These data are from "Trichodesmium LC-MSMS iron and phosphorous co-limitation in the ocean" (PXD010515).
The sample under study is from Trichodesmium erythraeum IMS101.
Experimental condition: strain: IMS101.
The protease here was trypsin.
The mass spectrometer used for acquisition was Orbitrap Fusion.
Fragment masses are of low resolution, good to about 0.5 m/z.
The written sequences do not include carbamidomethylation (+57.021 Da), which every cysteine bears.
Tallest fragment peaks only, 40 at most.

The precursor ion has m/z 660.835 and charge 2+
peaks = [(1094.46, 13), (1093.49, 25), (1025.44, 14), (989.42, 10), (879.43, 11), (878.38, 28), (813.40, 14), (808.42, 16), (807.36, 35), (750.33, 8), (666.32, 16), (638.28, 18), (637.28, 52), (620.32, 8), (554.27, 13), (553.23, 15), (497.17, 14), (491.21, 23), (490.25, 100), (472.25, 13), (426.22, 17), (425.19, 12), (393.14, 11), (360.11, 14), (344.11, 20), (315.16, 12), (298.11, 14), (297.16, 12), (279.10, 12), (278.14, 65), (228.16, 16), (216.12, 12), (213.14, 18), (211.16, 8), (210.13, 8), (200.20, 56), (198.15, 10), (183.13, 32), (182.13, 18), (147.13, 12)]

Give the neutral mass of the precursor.
The expression (m/z − 1.00728) × 2 evaluates to 1319.655 Da.

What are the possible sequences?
{"QVSQAGIFPDMK": "99%"}

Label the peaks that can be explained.
147.13 y1+, 200.20 a2+, 210.13 b2-H2O+, 228.16 b2+, 278.14 y2+, 297.16 b3-H2O+, 298.11 b3-NH3+, 315.16 b3+, 393.14 y3+, 425.19 b4-H2O+, 426.22 b4-NH3+, 472.25 y4-H2O+, 490.25 y4+, 491.21 y4+ isotope, 497.17 b5-NH3+, 553.23 b6-H2O+, 620.32 y5-NH3+, 637.28 y5+, 638.28 y5+ isotope, 666.32 b7-H2O+, 750.33 y6+, 807.36 y7+, 808.42 y7+ isotope, 813.40 b8-H2O+, 878.38 y8+, 879.43 y8+ isotope, 989.42 y9-NH3+, 1025.44 b10-H2O+, 1093.49 y10+, 1094.46 y10+ isotope

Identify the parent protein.
Small ribosomal subunit protein bS21 (rpsU, Q10VZ7), residues 22 to 33.